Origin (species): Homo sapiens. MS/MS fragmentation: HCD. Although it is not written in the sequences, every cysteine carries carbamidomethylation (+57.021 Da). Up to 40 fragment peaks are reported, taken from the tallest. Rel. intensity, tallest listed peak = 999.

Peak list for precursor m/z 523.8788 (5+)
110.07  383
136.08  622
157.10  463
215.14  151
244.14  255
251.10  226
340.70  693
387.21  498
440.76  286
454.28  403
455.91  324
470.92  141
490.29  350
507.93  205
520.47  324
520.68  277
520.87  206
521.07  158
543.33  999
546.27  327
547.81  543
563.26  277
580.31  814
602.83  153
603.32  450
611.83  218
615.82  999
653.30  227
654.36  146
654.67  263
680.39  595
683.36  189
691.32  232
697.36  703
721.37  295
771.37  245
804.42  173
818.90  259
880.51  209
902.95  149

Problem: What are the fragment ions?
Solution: 543.33: y5 | 680.39: y6 | 340.70: y6++ | 880.51: y8 | 440.76: y8++ | 490.29: y9++ | 547.81: y10++ | 611.83: y11++ | 654.67: y17+++ | 721.37: y19+++ | 244.14: b2 | 454.28: b4 | 654.36: b6 | 580.31: b10++ | 387.21: b10+++ | 615.82: b11++ | 697.36: b12++ | 507.93: b13+++ | 818.90: b14++ | 546.27: b14+++ | 602.83: y11-H2O++ | 603.32: y11-NH3++ | 902.95: b16-H2O++ | 520.47: prec-NH3^5 | 215.14: int(TL) | 110.07: imm. H | 136.08: imm. Y | 520.68: prec-NH3^5 isotope | 520.87: prec-NH3^5 2nd isotope | 521.07: prec-NH3^5 3rd isotope

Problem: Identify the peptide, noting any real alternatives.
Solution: RSPLAEHRPDAYQDVSIHGTLPR
Conf.: 99%
Next best: nothing close